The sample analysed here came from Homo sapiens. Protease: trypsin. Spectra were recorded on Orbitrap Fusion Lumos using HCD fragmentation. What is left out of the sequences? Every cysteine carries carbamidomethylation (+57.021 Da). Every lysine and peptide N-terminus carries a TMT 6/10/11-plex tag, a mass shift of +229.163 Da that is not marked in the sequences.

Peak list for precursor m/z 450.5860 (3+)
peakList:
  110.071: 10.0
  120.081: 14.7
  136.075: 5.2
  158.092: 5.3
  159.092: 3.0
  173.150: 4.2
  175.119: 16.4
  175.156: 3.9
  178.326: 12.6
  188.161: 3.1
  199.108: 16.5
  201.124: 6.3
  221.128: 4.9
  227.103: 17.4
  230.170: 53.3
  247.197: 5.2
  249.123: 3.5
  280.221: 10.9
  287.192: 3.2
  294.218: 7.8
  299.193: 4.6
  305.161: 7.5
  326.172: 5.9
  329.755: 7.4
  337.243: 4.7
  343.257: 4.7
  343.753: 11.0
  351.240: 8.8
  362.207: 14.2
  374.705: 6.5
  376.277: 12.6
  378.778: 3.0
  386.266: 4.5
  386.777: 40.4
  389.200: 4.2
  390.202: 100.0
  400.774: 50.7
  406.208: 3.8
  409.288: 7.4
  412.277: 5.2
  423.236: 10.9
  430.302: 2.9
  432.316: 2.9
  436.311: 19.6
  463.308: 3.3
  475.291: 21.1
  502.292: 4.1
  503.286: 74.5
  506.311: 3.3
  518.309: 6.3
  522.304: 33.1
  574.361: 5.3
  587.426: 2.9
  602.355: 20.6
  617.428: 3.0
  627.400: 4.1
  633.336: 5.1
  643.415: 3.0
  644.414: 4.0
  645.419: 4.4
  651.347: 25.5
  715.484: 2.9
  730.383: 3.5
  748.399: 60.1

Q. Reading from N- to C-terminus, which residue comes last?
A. Arginine, symbol R.

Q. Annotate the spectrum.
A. b1 at 390.202 | b2 at 503.286 | y6 at 748.399 | intact tag at 230.170 | y4 at 522.304 | y5 at 651.347 | a2 at 475.291 | b3 at 602.355 | int. PE at 227.103 | int. PE-CO at 199.108 | y1 at 175.119 | Imm-F at 120.081 | a1 at 362.207 | y3 at 423.236 | y2-NH3 at 305.161 | y6++ at 374.705 | int. VT at 201.124 | int. VPE at 326.172 | a3 at 574.361 | y1-NH3 at 158.092 | y5-H2O at 633.336 | int. TF-CO at 221.128 | y3-NH3 at 406.208 | y6-H2O at 730.383 | int. TF at 249.123

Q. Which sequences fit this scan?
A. CLVPEVTFR
Certainty: secure